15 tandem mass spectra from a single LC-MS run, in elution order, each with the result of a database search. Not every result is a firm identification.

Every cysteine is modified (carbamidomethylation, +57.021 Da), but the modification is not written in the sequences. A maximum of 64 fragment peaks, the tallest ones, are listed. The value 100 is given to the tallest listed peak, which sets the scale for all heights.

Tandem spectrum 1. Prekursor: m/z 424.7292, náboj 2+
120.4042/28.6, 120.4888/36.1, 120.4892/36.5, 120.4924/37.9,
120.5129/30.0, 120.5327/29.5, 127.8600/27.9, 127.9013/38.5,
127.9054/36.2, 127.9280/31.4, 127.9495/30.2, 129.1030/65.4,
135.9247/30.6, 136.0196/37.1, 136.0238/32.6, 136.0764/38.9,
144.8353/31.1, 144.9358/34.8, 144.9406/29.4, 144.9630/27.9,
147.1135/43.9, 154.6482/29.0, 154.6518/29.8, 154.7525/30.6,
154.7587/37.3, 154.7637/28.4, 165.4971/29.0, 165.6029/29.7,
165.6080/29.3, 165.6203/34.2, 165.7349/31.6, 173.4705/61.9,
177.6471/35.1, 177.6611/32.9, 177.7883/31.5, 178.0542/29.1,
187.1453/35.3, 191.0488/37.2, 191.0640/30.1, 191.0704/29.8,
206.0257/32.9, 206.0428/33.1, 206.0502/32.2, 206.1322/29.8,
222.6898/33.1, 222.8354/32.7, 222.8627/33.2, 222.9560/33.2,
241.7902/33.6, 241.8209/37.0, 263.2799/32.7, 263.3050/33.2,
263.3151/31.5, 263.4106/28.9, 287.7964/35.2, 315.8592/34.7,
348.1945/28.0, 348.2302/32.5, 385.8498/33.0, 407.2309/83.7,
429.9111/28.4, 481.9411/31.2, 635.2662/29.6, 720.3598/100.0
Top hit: no reliable match

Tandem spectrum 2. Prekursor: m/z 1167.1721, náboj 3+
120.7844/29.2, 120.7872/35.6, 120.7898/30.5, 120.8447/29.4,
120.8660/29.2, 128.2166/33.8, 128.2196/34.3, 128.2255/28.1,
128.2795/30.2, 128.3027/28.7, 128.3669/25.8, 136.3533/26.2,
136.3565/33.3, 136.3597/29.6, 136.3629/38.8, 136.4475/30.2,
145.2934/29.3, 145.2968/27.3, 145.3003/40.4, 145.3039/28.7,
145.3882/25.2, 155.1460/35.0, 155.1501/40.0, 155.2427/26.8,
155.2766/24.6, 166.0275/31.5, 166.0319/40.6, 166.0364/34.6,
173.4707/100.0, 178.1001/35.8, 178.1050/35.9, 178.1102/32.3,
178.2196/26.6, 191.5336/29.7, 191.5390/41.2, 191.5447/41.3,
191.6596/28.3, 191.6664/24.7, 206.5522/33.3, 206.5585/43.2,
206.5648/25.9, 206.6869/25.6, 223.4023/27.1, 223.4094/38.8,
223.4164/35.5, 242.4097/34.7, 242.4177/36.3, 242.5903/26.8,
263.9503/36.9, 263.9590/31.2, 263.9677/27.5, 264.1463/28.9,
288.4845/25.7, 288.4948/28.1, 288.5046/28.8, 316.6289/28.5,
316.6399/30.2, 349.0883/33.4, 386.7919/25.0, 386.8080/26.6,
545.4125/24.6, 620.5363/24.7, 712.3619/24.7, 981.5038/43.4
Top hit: not identified

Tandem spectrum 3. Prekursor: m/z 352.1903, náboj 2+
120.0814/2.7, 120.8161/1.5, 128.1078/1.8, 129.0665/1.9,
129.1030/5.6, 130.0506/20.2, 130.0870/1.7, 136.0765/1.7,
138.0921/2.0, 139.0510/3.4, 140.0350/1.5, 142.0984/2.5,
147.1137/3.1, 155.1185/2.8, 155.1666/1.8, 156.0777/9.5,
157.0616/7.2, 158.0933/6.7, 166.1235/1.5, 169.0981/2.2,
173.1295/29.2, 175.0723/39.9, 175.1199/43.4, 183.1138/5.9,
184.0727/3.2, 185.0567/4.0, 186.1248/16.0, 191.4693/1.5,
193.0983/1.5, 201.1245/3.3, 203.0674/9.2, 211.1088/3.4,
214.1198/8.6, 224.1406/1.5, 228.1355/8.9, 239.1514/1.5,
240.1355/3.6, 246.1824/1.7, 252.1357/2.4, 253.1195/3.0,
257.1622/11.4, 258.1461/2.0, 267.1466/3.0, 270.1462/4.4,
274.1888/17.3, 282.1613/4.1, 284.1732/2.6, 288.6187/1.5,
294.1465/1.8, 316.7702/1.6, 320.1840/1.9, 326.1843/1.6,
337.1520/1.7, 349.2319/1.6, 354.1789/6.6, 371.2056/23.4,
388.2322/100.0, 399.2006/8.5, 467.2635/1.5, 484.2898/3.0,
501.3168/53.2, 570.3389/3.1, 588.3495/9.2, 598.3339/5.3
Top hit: none found

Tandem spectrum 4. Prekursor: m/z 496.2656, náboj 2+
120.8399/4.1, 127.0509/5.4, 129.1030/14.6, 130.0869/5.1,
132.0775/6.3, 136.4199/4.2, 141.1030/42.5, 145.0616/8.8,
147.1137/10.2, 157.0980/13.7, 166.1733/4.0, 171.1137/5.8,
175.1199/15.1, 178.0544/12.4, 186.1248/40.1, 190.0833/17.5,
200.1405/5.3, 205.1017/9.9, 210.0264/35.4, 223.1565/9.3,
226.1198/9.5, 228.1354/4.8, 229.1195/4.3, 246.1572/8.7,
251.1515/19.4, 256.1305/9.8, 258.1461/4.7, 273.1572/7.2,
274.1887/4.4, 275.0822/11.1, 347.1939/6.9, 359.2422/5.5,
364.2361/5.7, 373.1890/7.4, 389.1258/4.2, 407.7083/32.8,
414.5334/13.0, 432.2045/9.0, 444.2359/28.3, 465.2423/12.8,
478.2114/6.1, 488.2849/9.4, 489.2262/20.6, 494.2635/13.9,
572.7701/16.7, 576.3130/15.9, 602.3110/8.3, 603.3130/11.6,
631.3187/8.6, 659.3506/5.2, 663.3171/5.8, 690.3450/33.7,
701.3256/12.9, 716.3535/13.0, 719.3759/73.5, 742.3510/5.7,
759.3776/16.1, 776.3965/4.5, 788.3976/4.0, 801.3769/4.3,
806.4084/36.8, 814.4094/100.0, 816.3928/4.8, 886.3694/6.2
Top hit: unidentified

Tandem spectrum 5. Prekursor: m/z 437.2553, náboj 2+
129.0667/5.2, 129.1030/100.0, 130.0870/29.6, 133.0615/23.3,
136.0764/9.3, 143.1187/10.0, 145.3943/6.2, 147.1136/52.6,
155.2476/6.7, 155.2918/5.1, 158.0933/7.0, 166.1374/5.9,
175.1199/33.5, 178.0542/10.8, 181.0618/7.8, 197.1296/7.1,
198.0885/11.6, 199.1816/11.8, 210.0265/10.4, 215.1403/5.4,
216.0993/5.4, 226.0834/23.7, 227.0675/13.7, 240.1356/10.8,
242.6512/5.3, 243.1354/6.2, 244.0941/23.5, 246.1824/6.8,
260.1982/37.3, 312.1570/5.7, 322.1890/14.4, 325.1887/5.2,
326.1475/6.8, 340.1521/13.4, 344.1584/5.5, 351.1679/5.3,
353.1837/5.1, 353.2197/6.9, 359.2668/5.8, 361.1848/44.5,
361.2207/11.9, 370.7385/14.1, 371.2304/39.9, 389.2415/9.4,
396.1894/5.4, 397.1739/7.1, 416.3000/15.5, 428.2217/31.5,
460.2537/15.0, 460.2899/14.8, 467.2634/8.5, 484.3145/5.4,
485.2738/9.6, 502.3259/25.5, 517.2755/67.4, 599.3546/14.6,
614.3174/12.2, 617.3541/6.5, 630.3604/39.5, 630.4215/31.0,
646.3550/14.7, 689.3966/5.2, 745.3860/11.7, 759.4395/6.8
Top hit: DQKLELK
Assignment confidence: fairly high, 90%
Annotated peaks: y1-H2O = 129.1030 | y1-NH3 = 130.0870 | y1 = 147.1136 | a2 = 216.0993 | b2-H2O = 226.0834 | b2-NH3 = 227.0675 | b2 = 244.0941 | y2 = 260.1982 | y6-H2O++ = 370.7385 | y3-H2O = 371.2304 | y3 = 389.2415 | b4-H2O = 467.2634 | y4-H2O = 484.3145 | b4 = 485.2738 | y4 = 502.3259 | b5 = 614.3174 | y5 = 630.4215
Probable co-eluting peptide: QDLGVGER (2+), giving y1 = 175.1199 | y3 = 361.1848 | y4 = 460.2537 | y5 = 517.2755 | y6 = 630.3604 | y7 = 745.3860

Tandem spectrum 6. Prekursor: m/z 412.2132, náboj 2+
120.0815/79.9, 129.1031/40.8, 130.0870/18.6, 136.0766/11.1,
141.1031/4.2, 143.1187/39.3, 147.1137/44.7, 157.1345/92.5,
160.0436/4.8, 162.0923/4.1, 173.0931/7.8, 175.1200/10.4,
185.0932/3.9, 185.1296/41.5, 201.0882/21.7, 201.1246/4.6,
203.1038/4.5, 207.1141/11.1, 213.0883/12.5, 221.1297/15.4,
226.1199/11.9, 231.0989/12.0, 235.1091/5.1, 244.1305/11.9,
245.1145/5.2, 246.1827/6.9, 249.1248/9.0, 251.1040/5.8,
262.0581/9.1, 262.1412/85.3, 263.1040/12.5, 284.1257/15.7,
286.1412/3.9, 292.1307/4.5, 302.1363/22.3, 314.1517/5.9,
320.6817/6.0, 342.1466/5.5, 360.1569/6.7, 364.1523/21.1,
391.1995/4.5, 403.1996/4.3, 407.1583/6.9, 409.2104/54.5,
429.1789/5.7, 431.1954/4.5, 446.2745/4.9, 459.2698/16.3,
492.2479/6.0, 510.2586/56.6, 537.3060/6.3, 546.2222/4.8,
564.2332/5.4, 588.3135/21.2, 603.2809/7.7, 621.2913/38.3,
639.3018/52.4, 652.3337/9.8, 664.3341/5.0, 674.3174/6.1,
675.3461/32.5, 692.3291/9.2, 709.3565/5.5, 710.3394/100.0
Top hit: LAETFDK
Assignment confidence: high, 98%
Annotated peaks: immonium F = 120.0815 | y1-H2O = 129.1031 | y1-NH3 = 130.0870 | y1 = 147.1137 | a2 = 157.1345 | int. AE-CO = 173.0931 | b2 = 185.1296 | int. AE = 201.0882 | int. ET-CO = 203.1038 | int. ET-H2O = 213.0883 | int. TF-CO = 221.1297 | int. ET = 231.0989 | int. FD-CO = 235.1091 | y2-H2O = 244.1305 | y2-NH3 = 245.1145 | int. TF = 249.1248 | y2 = 262.1412 | int. FD = 263.1040 | int. AET-H2O = 284.1257 | int. AET = 302.1363 | int. TFD = 364.1523 | y3-H2O = 391.1995 | y3 = 409.2104 | y4-H2O = 492.2479 | y4 = 510.2586 | y5-H2O = 621.2913 | y5 = 639.3018 | y6-H2O = 692.3291 | y6 = 710.3394

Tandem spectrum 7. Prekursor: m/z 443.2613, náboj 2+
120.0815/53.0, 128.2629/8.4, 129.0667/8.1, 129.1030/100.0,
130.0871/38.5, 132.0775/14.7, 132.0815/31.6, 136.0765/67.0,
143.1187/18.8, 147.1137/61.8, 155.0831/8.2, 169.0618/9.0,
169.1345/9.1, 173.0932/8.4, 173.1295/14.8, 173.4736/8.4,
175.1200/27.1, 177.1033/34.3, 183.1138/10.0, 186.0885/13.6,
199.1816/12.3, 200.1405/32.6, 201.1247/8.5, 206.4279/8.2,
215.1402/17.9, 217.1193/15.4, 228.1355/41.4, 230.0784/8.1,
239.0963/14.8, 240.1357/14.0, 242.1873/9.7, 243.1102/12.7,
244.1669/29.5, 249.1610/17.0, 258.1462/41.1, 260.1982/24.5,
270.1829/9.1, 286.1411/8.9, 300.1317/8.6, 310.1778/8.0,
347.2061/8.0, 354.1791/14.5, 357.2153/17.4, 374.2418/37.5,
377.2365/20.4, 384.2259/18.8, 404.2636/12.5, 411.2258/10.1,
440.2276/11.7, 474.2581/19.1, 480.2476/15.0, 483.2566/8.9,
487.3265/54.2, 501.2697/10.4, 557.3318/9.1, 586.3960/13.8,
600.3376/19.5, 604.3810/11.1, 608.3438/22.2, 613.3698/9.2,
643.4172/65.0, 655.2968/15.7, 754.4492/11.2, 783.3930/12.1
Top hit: GGQGVINIK
Assignment confidence: fairly high, 95%
Annotated peaks: y1-H2O = 129.1030 | y1-NH3 = 130.0871 | y1 = 147.1137 | y2-H2O = 242.1873 | b3 = 243.1102 | y4++ = 244.1669 | y2 = 260.1982 | int. GVI = 270.1829 | b4 = 300.1317 | y3-NH3 = 357.2153 | y3 = 374.2418 | int. GVIN = 384.2259 | y4 = 487.3265 | y5 = 586.3960 | y6 = 643.4172 | y7-NH3 = 754.4492

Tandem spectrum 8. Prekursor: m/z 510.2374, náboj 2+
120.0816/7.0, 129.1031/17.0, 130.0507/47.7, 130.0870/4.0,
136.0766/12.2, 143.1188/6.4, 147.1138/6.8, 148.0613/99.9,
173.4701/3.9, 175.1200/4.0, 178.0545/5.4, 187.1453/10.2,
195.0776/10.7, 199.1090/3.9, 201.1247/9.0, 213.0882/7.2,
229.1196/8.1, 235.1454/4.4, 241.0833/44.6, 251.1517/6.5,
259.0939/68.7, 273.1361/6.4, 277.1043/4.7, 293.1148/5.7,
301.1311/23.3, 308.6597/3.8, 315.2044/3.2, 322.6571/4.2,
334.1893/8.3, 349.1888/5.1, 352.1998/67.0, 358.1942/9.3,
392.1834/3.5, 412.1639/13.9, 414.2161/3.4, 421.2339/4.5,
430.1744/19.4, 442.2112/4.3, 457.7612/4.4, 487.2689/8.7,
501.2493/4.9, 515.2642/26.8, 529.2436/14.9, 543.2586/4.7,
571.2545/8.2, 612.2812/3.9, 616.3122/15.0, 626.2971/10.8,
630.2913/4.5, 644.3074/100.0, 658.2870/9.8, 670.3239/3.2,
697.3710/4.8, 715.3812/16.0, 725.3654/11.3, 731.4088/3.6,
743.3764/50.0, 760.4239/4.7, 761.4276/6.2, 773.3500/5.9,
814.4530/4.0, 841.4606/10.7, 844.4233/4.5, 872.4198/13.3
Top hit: TLHYEVEE
Assignment confidence: medium, 80%
Other contenders: anything else (very low, 20%)
Annotated peaks: y1-H2O = 130.0507 | immonium Y = 136.0766 | y1 = 148.0613 | a2 = 187.1453 | int. EV-CO = 201.1247 | int. EV = 229.1196 | int. LH = 251.1517 | y2-H2O = 259.0939 | int. HY-CO = 273.1361 | y2 = 277.1043 | int. YE = 293.1148 | int. HY = 301.1311 | b5++ = 322.6571 | b3-H2O = 334.1893 | b3 = 352.1998 | int. YEV = 392.1834 | int. HYE-H2O = 412.1639 | int. LHY = 414.2161 | int. HYE = 430.1744 | a4 = 487.2689 | b4 = 515.2642 | int. HYEV = 529.2436 | int. LHYE = 543.2586 | a5 = 616.3122 | b5-H2O = 626.2971 | b5 = 644.3074 | a6 = 715.3812 | b6-H2O = 725.3654 | b6 = 743.3764 | a7 = 844.4233 | b7 = 872.4198

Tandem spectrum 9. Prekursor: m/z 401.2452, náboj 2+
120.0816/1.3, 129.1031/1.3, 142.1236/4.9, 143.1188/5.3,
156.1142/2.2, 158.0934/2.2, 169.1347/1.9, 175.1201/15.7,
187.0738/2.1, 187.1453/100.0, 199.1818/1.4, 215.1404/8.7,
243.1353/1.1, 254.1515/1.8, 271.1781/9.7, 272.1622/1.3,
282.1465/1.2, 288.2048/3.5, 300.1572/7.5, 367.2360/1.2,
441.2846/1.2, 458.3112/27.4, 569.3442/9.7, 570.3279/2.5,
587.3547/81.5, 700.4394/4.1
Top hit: TIEGIIR
Assignment confidence: fairly high, 90%
Annotated peaks: y1-NH3 = 158.0934 | y1 = 175.1201 | int. EG = 187.0738 | a2 = 187.1453 | b2 = 215.1404 | int. IE = 243.1353 | y2-NH3 = 271.1781 | int. IEG-H2O = 282.1465 | y2 = 288.2048 | int. IEG = 300.1572 | y4-NH3 = 441.2846 | y4 = 458.3112 | y5-H2O = 569.3442 | y5-NH3 = 570.3279 | y5 = 587.3547 | y6 = 700.4394

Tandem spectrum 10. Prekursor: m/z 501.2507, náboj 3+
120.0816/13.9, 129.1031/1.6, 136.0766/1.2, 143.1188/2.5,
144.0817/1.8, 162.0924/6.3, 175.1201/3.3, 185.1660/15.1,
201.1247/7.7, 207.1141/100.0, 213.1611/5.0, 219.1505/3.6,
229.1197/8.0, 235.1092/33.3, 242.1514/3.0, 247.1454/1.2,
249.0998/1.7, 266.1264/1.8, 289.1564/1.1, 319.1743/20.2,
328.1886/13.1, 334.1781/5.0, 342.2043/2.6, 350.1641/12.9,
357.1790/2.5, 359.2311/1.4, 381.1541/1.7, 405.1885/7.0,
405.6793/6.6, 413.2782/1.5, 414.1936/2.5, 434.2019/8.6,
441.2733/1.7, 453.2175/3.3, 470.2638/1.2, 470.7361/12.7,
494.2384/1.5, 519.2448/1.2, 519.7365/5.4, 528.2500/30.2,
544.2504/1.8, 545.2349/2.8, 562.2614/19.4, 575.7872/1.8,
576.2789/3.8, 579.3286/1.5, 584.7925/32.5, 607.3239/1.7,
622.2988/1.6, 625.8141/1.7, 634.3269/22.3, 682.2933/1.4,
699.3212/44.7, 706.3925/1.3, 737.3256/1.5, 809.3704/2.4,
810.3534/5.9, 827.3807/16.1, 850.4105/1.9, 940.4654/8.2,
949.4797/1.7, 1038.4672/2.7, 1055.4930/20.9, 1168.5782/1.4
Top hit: unknown

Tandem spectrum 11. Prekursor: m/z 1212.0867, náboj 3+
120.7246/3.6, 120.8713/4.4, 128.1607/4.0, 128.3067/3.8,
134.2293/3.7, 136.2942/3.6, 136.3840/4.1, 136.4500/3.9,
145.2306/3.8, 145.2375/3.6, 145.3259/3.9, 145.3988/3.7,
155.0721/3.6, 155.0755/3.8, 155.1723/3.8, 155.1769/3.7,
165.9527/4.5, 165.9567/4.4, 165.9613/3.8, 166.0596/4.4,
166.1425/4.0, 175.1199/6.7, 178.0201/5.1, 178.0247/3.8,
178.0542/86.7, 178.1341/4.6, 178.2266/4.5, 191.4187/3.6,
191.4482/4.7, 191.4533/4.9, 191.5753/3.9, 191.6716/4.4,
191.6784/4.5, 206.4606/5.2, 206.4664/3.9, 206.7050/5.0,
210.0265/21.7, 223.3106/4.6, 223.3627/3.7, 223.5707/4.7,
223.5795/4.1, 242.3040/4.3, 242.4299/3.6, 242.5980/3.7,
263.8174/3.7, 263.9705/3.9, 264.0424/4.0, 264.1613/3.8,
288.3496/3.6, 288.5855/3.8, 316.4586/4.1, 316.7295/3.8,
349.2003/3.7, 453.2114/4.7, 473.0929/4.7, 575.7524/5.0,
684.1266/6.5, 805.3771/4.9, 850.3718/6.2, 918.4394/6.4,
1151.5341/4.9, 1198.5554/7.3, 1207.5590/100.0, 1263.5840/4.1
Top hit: unassigned

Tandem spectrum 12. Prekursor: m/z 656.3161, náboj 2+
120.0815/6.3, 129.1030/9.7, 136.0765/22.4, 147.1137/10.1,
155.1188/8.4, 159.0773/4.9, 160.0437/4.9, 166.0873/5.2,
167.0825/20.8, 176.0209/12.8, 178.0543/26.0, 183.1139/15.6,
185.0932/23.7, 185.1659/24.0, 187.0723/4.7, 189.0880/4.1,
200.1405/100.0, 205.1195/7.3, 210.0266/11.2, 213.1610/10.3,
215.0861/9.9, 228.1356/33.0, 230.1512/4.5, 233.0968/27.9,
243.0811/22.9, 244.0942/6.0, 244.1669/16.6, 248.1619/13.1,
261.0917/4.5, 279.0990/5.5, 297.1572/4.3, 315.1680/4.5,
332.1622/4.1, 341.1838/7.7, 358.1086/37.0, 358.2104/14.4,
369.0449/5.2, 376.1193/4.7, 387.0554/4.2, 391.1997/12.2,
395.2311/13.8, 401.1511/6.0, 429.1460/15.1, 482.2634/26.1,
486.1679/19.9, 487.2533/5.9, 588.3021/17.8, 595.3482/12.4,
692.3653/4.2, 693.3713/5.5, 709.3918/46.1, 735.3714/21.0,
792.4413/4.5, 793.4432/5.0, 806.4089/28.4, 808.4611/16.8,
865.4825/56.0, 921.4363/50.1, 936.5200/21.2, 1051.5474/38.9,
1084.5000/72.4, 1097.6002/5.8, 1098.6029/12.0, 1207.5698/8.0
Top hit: EMDAGVNLSFTK
Assignment confidence: high, 99%
Annotated peaks: immonium F = 120.0815 | y1-H2O = 129.1030 | y1 = 147.1137 | int. AGV = 228.1356 | y2-H2O = 230.1512 | a2 = 233.0968 | b2-H2O = 243.0811 | int. DAG = 244.0942 | y2 = 248.1619 | b2 = 261.0917 | int. NLS-H2O = 297.1572 | int. NLS = 315.1680 | b3-H2O = 358.1086 | b3 = 376.1193 | y3 = 395.2311 | b4-H2O = 429.1460 | y4 = 482.2634 | b5-H2O = 486.1679 | y5 = 595.3482 | y6-NH3 = 692.3653 | y6 = 709.3918 | y7 = 808.4611 | y8 = 865.4825 | y9 = 936.5200 | y10 = 1051.5474

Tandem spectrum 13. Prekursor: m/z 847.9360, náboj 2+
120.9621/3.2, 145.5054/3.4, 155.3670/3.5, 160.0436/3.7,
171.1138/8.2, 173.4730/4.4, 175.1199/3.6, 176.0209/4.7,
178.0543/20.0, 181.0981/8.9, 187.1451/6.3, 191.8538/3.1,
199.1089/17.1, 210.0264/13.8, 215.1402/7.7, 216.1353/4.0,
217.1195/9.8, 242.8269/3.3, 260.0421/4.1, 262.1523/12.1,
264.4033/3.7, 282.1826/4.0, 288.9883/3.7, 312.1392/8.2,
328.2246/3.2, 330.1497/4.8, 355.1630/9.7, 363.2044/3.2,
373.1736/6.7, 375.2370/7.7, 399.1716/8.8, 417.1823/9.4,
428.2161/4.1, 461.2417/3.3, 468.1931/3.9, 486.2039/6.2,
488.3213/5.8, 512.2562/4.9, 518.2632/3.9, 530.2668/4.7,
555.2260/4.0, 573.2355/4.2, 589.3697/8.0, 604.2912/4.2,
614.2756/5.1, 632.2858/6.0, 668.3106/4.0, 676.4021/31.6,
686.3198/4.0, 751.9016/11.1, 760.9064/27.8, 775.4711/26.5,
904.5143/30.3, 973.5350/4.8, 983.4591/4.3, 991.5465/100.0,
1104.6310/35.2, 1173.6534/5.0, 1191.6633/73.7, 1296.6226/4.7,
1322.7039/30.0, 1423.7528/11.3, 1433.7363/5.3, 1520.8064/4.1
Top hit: no confident match

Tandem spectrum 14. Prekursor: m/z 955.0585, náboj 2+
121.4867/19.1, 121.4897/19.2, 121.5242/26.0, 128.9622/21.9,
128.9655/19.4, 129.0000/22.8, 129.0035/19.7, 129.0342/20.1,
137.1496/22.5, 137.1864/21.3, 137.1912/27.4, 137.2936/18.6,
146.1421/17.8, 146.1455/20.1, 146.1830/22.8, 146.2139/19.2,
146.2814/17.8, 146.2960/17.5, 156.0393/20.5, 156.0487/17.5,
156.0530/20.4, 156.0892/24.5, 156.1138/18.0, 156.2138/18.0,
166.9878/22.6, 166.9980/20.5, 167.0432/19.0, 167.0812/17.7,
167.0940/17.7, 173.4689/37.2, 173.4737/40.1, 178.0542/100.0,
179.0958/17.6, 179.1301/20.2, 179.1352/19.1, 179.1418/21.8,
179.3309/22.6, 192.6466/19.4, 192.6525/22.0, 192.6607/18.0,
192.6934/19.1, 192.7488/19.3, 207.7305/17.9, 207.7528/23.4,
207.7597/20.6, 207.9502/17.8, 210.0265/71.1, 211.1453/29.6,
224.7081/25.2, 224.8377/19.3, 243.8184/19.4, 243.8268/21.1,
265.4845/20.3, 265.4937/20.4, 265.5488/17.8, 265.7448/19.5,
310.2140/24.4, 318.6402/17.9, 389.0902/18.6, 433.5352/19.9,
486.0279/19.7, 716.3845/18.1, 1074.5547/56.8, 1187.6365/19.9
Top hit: LPVIVSLLPLTEQDMIK
Assignment confidence: low, 40%
Other contenders: anything else (low, 60%)
Annotated peaks: b2 = 211.1453 | b3 = 310.2140 | y9 = 1074.5547 | y10 = 1187.6365

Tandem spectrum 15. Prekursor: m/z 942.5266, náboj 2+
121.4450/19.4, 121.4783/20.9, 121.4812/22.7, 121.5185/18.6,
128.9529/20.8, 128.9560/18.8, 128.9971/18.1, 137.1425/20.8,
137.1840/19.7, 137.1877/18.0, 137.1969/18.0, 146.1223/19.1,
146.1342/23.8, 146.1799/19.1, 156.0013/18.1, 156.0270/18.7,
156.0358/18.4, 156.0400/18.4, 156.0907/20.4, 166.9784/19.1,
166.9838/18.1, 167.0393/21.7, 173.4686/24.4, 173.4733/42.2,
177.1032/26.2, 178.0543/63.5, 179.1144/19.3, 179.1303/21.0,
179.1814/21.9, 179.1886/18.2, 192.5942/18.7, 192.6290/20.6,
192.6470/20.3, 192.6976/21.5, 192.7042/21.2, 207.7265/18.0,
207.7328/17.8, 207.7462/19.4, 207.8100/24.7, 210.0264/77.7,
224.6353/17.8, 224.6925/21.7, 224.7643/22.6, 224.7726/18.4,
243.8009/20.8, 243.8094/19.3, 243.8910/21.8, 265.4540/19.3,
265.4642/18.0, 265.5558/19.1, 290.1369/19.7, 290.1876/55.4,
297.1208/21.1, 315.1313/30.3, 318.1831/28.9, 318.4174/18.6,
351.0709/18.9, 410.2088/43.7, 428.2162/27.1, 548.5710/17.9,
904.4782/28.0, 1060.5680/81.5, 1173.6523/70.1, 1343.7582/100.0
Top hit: EGQLIGILGVASDITELR
Assignment confidence: fairly high, 90%
Annotated peaks: b3-H2O = 297.1208 | b3 = 315.1313 | b4-H2O = 410.2088 | b4 = 428.2162 | y8 = 904.4782 | y10 = 1060.5680 | y11 = 1173.6523 | y13 = 1343.7582

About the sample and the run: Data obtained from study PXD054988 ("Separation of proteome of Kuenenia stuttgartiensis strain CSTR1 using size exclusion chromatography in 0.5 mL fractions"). Species: Candidatus Kuenenia stuttgartensis. Recorded for this sample: run type: fraction series; strain: CSTR1; material: cell extract; extract: size exclusion fraction F3 (0.5 mL); fraction: F3. Digest: trypsin. The fragmentation method was HCD, and the measurements were made on Orbitrap Fusion.